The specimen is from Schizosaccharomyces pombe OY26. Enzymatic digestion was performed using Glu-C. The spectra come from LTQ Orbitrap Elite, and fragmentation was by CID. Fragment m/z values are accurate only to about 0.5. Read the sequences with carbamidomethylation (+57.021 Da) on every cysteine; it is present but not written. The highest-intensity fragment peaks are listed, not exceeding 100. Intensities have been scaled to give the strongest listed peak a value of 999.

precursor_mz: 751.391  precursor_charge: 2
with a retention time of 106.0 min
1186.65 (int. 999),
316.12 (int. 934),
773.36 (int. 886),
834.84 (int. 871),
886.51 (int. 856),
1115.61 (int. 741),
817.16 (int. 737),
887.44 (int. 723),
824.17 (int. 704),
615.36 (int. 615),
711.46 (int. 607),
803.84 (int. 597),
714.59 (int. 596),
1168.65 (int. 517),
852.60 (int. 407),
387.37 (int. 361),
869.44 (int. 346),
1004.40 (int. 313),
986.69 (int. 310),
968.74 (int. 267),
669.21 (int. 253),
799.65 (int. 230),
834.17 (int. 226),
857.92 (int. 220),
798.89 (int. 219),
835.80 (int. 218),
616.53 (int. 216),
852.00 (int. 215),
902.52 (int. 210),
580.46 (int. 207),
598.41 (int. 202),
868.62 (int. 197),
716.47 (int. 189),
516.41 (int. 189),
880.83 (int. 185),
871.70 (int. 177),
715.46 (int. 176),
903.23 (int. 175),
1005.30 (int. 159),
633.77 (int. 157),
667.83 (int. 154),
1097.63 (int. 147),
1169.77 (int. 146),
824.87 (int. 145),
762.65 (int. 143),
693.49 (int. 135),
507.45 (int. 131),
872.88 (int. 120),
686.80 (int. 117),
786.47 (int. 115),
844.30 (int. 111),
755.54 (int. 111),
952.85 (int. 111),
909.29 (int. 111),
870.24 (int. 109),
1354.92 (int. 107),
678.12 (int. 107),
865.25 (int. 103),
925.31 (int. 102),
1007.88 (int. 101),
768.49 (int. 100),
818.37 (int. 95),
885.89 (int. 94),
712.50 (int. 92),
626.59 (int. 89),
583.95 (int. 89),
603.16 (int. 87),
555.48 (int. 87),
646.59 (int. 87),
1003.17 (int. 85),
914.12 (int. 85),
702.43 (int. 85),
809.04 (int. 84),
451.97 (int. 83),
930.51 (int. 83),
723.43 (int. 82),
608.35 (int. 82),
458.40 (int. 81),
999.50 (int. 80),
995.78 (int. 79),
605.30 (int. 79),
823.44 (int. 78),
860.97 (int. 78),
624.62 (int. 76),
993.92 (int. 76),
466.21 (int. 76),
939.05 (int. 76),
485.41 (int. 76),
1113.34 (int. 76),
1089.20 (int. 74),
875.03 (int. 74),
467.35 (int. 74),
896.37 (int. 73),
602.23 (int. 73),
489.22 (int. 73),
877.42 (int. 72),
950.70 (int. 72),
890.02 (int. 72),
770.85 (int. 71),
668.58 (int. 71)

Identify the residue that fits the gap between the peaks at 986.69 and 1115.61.
Observed difference: 128.92. Matching residue: glutamate (E). Residue mass: 129.04.

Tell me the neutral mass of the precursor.
Evaluating 2 × (m/z − 1.00728) gives 1500.767 Da.

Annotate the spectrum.
b12 1186.65 | y3 316.12 | y8 773.36 | y9 886.51 | b11 1115.61 | y6 615.36 | b7-H2O 711.46 | b12-H2O 1168.65 | y4 387.37 | b10 986.69 | y6 isotope 616.53 | b6-H2O 598.41 | y7 716.47 | b11-H2O 1097.63 | b12-H2O isotope 1169.77 | b8 786.47 | b8-H2O 768.49 | b7-H2O isotope 712.50 | y10 999.50

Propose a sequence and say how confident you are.
SLSQSLLGTVEAPAE
Confidence in the match: 0.99

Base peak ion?
Peak at m/z 1186.65, assigned b12: the first 12 residues (SLSQSLLGTVEA), charge 1+.